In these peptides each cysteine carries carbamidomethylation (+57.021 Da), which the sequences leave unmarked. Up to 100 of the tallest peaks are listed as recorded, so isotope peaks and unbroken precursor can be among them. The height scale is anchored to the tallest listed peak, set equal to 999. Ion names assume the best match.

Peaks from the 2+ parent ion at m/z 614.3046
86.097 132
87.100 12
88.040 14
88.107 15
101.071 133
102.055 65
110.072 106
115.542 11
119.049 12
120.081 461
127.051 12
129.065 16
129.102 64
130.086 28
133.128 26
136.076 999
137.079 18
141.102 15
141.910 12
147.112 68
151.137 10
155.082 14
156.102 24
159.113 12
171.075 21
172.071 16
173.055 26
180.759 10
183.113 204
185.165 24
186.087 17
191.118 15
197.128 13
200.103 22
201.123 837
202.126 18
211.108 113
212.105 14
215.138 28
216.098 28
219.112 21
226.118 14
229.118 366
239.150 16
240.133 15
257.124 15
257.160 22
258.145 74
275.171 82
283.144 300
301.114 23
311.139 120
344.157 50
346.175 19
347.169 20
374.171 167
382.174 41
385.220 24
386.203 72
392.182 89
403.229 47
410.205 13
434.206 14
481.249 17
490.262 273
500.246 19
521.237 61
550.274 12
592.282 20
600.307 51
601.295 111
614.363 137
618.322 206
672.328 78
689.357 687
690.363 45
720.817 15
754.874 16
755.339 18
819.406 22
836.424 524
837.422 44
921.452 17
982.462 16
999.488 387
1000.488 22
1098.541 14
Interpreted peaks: 147.11 y_1+, 275.17 y_2+, 403.23 y_3+, 490.26 y_4+, 618.32 y_5+, 689.36 y_6+, 836.42 y_7+, 999.49 y_8+, 500.25 y_8++, 229.12 b_2+, 392.18 b_3+, 129.10 y_1-H2O+, 130.09 y_1-NH3+, 257.16 y_2-H2O+, 258.15 y_2-NH3+, 385.22 y_3-H2O+, 386.20 y_3-NH3+, 600.31 y_5-H2O+, 601.30 y_5-NH3+, 672.33 y_6-NH3+, 819.41 y_7-NH3+, 410.21 y_7-NH3++, 982.46 y_8-NH3+, 211.11 b_2-H2O+, 374.17 b_3-H2O+, 521.24 b_4-H2O+, 592.28 b_5-H2O+, 102.06 a_1+, 201.12 a_2+, 191.12 FA-CO internal, 200.10 AQ internal, 216.10 QS internal, 219.11 FA internal, 257.12 QQ internal, 283.14 YF-CO internal, 311.14 YF internal, 344.16 QSQ internal, 347.17 FAQ internal, 382.17 YFA internal, 434.21 FAQS internal, 101.07 immonium Q, 120.08 immonium F, 136.08 immonium Y, 137.08 immonium Y isotope, 202.13 a_2+ isotope, 690.36 y_6+ isotope, 837.42 y_7+ isotope, 1000.49 y_8+ isotope
Likeliest peptide: EVYFAQSQQK [almost certain]
Formula: C55H82N14O18
Bond coverage: 8 of 9
Protein match: Malectin (MLEC, Q14165)
Location: 129-138
Species: Homo sapiens
Observed mass: 1226.595 Da
Order not shown by the fragments: E1-V2

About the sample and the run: This one is from Homo sapiens. Recorded for this sample: strain: HCA2-hTert; material: primary fibroblasts; genotype: wild type; treatment: heavy SILAC labeling (13C6 Arg, 13C6 Lys); time: 4 days of labeling; medium: SILAC MEM with 15% dialyzed FBS; setting: confluent quiescent culture; fraction: 4. The fragmentation method was HCD.